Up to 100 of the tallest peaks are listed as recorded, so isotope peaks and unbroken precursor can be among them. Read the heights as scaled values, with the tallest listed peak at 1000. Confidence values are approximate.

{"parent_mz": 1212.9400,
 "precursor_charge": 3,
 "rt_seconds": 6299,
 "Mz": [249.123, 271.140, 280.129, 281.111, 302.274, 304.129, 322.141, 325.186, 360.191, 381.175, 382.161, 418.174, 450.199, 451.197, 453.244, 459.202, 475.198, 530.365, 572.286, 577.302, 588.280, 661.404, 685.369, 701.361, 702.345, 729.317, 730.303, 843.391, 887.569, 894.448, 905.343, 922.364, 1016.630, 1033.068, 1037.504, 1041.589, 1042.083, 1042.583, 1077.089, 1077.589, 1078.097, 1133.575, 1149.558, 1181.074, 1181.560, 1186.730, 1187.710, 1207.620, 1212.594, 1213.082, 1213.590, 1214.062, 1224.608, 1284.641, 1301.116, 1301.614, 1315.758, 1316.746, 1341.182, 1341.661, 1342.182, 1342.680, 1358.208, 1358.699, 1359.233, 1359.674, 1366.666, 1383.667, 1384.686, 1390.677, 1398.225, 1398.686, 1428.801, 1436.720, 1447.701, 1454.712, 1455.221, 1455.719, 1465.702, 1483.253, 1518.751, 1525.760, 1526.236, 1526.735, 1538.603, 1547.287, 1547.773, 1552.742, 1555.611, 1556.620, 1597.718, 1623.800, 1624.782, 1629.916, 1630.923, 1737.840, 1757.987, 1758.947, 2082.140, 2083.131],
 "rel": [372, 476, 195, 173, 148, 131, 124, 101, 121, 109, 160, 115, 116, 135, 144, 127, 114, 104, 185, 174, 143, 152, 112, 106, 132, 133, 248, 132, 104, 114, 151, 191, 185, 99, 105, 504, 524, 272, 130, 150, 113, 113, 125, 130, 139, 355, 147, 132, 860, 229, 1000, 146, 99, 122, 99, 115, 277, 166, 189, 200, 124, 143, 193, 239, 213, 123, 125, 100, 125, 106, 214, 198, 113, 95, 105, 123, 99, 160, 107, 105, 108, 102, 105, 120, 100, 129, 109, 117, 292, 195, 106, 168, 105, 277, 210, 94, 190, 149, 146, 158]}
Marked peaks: 271.140 [b3]; 280.129 [y2]; 381.175 [y3]; 418.174 [b4]; 475.198 [b5]; 588.280 [b6]; 701.361 [b7]; 729.317 [y7]; 1341.661 [b24++]; 1398.225 [b25++]; 1483.253 [b27++]; 1518.751 [b28++]; 1623.800 [b15]; 1737.840 [b16]
Likeliest peptide: AAQM[Oxidation]GILALMVHEELNNKPYVIN[Deamidated]DLLGAGYTFN
Match confidence: 0.25
Not ruled out: AAQM[Oxidation]GILALMVHEELNN[Deamidated]KPYVINDLLGAGYTFN, 0.25; AAQM[Oxidation]GILALMVHEELN[Deamidated]NKPYVINDLLGAGYTFN, 0.20; other, 0.30
Too few site-determining ions to place the modification firmly.

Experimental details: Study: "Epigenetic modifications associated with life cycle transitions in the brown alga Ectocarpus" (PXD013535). The sample under study is from Ectocarpus siliculosus. The digesting enzyme was trypsin. The instrument in this experiment was Q Exactive HF-X; ions were fragmented by HCD.